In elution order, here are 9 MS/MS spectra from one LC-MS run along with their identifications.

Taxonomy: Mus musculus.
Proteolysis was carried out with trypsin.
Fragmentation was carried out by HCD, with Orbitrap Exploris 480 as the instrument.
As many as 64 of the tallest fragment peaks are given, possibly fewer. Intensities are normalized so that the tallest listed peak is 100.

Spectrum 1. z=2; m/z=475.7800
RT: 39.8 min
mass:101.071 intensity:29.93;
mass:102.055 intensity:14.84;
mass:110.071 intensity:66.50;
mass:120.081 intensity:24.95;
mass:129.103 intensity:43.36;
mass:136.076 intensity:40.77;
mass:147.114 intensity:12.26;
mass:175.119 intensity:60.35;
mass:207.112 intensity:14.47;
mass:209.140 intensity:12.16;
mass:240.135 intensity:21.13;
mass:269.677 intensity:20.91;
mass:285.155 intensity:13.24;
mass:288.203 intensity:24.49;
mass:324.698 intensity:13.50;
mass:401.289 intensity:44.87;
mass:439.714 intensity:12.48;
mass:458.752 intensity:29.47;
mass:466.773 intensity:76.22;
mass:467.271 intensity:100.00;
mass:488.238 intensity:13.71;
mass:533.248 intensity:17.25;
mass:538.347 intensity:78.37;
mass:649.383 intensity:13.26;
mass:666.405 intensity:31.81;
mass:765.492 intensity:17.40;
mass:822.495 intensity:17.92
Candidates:
1. QGVQHLLR: very strong
Precursor mass error: -0.3 ppm | Order not shown by the fragments: G2-V3
Peak identities: a1 at 101.071, H immonium at 110.071, y1 at 175.119, y4^2 at 269.677, b3 at 285.155, y2 at 288.203, y3 at 401.289, prec-18^2 at 466.773, prec-17^2 at 467.271, b5-17 at 533.248, y4 at 538.347, y5-17 at 649.383, y5 at 666.405, y7 at 822.495

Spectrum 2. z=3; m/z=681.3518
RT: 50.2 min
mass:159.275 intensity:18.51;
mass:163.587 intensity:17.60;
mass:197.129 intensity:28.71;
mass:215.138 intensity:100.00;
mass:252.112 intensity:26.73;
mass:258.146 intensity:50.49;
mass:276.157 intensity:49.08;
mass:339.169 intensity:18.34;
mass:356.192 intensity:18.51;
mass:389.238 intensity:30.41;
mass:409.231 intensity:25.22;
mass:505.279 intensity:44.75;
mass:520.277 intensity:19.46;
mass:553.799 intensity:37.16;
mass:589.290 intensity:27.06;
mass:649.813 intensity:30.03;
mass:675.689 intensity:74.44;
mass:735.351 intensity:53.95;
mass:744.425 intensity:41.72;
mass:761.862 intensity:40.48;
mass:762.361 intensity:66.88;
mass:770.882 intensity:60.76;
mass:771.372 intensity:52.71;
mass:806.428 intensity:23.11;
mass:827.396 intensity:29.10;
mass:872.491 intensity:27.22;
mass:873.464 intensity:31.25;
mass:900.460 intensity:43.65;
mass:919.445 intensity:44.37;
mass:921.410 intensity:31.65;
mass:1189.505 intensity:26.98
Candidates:
1. EINQHNISPHQGNAILEK: strong
Precursor mass error: -0.3 ppm | Order not shown by the fragments: E1-I2, N3-S8, G12-N13, A14-I15, E17-K18
Peak identities: a2 at 215.138, y2-18 at 258.146, y2 at 276.157, b3-18 at 339.169, internal-INQ at 356.192, y3 at 389.238, y9^2 at 505.279, y10^2 at 553.799, b11^2 at 649.813, prec-17^3 at 675.689, b13^2 at 735.351, y7 at 744.425, b14-18^2 at 761.862, b14-17^2 at 762.361, y14-17^2 at 770.882, b15^2 at 827.396, y8 at 872.491, y16^2 at 900.460, b8-17 at 919.445

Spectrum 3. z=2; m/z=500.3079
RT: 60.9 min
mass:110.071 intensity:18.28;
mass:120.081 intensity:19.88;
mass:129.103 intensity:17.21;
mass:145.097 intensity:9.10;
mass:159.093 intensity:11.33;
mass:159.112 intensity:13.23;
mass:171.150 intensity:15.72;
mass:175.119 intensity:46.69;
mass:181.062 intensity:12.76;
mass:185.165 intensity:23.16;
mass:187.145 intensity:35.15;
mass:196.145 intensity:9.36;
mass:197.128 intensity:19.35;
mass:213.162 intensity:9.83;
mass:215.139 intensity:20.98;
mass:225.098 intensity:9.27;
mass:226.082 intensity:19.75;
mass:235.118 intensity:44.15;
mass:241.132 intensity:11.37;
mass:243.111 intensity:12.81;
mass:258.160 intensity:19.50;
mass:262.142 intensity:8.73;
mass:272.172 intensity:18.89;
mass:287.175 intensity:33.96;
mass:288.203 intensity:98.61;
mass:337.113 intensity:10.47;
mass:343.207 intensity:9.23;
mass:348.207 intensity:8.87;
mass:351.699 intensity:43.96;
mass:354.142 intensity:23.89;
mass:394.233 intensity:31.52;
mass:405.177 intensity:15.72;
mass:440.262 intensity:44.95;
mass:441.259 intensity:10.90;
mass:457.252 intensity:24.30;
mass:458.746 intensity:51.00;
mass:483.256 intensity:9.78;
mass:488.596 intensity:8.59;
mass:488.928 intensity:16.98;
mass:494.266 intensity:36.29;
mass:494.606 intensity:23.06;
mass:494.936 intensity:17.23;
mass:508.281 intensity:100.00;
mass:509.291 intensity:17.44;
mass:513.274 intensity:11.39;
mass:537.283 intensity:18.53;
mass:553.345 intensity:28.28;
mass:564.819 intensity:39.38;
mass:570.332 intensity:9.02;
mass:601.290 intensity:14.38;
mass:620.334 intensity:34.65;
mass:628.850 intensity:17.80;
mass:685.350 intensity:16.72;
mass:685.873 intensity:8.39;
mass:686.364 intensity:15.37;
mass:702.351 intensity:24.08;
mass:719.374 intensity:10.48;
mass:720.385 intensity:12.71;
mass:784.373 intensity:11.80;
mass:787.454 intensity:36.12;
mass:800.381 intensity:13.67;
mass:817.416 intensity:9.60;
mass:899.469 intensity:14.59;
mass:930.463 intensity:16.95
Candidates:
1. VIPHLPAPR: very strong
Precursor mass error: -1.3 ppm | Order not shown by the fragments: V1-I2, P3-H4
Peak identities: H immonium at 110.071, y1 at 175.119, a2 at 185.165, b2 at 213.162, y2 at 272.172, y3 at 343.207, y7^2 at 394.233, y4 at 440.262, y5 at 553.345, y7 at 787.454

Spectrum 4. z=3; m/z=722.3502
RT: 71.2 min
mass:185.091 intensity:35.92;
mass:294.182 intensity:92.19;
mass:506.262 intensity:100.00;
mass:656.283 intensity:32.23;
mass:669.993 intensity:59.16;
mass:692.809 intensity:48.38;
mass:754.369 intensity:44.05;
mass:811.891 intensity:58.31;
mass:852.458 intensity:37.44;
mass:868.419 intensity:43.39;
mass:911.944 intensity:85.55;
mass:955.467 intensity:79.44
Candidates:
1. SAPSSLDSATRDPSTSVPDFK: strong
Precursor mass error: +0.2 ppm | Order not shown by the fragments: S1-P3, S8-V17, P18-D19, F20-K21
Peak identities: internal-PS at 185.091, y2 at 294.182, y4 at 506.262, y14^2 at 754.369, y15^2 at 811.891, y16^2 at 868.419, y17^2 at 911.944, y18^2 at 955.467

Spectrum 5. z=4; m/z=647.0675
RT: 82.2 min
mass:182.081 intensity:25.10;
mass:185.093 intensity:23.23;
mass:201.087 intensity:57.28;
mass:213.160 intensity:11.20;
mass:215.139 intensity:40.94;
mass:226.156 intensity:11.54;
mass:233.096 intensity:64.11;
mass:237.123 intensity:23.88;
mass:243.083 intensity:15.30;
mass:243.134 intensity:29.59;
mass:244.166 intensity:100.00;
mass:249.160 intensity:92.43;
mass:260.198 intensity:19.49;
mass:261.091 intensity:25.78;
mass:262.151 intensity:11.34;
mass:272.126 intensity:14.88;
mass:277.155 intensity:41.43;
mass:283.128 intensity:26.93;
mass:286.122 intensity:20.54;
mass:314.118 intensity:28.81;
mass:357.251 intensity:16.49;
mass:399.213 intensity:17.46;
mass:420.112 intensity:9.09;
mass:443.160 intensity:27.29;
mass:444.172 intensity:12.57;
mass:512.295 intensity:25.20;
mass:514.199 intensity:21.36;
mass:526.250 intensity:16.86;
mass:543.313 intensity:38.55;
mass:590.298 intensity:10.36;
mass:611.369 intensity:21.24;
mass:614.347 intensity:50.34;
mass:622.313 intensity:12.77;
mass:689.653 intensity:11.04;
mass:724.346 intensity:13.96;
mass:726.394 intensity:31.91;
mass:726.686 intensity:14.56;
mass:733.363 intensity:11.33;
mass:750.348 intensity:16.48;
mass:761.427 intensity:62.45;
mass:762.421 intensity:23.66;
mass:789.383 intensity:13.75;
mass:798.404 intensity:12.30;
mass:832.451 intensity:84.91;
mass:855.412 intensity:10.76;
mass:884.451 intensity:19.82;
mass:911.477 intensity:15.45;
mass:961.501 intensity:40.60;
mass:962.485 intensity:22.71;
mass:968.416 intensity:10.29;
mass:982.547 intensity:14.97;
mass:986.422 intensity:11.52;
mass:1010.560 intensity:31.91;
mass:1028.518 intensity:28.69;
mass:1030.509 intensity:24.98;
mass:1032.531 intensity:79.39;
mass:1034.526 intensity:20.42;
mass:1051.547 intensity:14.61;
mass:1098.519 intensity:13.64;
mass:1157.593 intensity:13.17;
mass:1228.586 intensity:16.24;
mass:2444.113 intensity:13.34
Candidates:
1. YLLEGTAETHELAEGSSADVLHSR: strong
Precursor mass error: +0.1 ppm | Order not shown by the fragments: Y1-L2, G5-L12, A13-E14, G15-S16, S17-A18, S23-R24
Peak identities: a2 at 249.160, y2 at 262.151, b2 at 277.155, y3 at 399.213, y4 at 512.295, y5 at 611.369, y20^3 at 689.653, y6 at 726.394, y8 at 884.451, y10 at 1028.518, y21^2 at 1098.519, y12 at 1228.586

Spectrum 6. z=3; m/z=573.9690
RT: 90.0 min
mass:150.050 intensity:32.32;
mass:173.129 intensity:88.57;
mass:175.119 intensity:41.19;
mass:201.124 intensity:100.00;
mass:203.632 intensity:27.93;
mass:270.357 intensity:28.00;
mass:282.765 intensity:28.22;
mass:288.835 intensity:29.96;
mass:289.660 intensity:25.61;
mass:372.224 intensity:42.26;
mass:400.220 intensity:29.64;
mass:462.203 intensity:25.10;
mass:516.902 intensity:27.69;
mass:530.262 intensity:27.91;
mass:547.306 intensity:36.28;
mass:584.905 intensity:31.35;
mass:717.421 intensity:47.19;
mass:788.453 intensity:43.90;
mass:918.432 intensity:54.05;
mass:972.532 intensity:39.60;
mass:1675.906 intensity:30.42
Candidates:
1. SLQAFSNPSAGISVDVK: strong
Precursor mass error: +0.7 ppm | Order not shown by the fragments: S1-L2, Q3-A4, F5-N7, P8-S9, G11-I12, S13-K17
Peak identities: a2 at 173.129, b2 at 201.124, a4 at 372.224, b4 at 400.220, b5-17 at 530.262, y5 at 547.306, y7 at 717.421, y8 at 788.453, y10 at 972.532

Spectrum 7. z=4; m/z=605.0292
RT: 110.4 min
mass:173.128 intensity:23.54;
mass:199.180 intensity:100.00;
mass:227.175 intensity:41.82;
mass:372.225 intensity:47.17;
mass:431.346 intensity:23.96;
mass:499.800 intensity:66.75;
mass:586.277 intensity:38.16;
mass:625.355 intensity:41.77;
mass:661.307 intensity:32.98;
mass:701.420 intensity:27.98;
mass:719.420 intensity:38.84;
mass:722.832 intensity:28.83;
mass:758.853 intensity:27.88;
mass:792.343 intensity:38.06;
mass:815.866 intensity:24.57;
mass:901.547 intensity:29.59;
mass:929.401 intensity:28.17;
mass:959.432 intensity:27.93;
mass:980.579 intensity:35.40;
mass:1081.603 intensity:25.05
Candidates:
1. NGQTVSSLDASWLEHMSDHFR: strong
Precursor mass error: +0.4 ppm | Order not shown by the fragments: N1-V5, S6-L8, D9-A10, S11-W12, L13-E14, S17-R21
Peak identities: y9^2 at 586.277, y5 at 661.307, y11^2 at 722.832, y6 at 792.343, y13^2 at 815.866, y7 at 929.401, y16^2 at 959.432

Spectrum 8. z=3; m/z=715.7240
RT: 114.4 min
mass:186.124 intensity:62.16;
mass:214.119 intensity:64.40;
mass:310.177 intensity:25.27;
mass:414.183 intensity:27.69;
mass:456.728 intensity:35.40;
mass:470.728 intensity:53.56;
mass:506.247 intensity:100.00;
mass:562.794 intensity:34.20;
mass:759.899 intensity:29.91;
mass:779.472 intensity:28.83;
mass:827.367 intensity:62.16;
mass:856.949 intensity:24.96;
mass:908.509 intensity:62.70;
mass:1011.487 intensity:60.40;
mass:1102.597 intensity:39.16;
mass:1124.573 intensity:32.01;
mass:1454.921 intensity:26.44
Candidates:
1. THRTDSEIALLEGLTVVYK: strong
Precursor mass error: +1.1 ppm | Order not shown by the fragments: T1-E7, G13-V17, Y18-K19
Peak identities: y2 at 310.177, b7^2 at 414.183, b8^2 at 470.728, b9^2 at 506.247, b10^2 at 562.794, b14-18^2 at 759.899, y7 at 779.472, b7 at 827.367, y8 at 908.509, b9 at 1011.487, b10 at 1124.573

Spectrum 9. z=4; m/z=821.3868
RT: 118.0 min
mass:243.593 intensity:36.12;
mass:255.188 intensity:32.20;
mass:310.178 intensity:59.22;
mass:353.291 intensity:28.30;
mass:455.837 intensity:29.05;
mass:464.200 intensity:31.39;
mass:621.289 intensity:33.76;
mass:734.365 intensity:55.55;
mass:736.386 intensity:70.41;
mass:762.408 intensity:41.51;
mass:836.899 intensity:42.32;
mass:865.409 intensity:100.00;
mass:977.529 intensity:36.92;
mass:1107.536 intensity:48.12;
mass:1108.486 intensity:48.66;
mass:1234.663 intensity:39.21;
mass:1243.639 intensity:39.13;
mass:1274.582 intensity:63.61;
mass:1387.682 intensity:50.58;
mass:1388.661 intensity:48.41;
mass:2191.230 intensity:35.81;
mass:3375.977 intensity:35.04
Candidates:
1. KEFTDLMIEMEDQTNDVHEAGIPTLDYK: strong
Precursor mass error: +2.2 ppm | Order not shown by the fragments: K1-D5, I8-E9, M10-Q13, T14-V17, H18-E19, A20-I22, P23-D26, Y27-K28
Peak identities: y2 at 310.178, b5 at 621.289, b6 at 734.365, y6 at 736.386, y15^2 at 836.899, b7 at 865.409, y9 at 977.529, b9 at 1107.536, y11 at 1243.639